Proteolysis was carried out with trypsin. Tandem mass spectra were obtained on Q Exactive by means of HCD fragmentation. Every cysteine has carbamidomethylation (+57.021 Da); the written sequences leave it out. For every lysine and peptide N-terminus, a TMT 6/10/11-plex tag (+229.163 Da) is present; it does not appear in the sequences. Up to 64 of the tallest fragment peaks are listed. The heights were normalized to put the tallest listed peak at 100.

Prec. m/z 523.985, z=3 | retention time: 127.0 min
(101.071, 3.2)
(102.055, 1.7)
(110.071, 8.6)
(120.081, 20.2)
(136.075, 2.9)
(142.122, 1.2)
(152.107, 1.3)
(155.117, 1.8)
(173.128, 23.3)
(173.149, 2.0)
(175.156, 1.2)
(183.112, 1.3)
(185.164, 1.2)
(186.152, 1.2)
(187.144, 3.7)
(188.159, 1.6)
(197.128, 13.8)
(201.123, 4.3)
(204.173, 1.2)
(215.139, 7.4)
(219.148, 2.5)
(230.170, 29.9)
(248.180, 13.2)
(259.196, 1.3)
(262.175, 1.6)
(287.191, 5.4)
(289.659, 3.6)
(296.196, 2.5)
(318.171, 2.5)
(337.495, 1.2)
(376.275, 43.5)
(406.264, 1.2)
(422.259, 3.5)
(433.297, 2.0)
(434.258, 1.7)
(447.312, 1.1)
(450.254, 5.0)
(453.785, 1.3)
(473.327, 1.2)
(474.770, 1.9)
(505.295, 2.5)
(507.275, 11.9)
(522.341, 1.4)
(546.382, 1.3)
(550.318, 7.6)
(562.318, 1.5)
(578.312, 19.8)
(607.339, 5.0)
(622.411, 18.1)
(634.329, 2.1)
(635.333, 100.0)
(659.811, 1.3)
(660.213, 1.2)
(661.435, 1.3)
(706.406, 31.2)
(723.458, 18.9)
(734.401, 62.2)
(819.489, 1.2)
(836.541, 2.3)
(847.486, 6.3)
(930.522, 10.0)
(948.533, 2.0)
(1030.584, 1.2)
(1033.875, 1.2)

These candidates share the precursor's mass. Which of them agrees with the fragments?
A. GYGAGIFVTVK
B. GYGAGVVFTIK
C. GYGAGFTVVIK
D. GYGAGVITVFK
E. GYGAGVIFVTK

(D)
How many b and y ions does each candidate match? 6 for A, 8 for B, 6 for C, 13 for D and 10 for E.

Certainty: 99%
Peak assignments: 376.275 [y1], 262.175 [y2(2+)], 622.411 [y3], 723.458 [y4], 836.541 [y5], 287.191 [b1], 450.254 [b2], 507.275 [b3], 578.312 [b4], 635.333 [b5], 734.401 [b6], 847.486 [b7], 948.533 [b8], 930.522 [b8-18], 259.196 [a1], 422.259 [a2], 550.318 [a4], 607.339 [a5], 706.406 [a6], 819.489 [a7], 173.128 [internal TV-28], 183.112 [internal TV-18], 187.144 [internal IT-28], 197.128 [internal IT-18], 201.123 [internal TV], 215.139 [internal IT], 120.081 [imm F], 136.075 [imm Y], 230.170 [whole tag]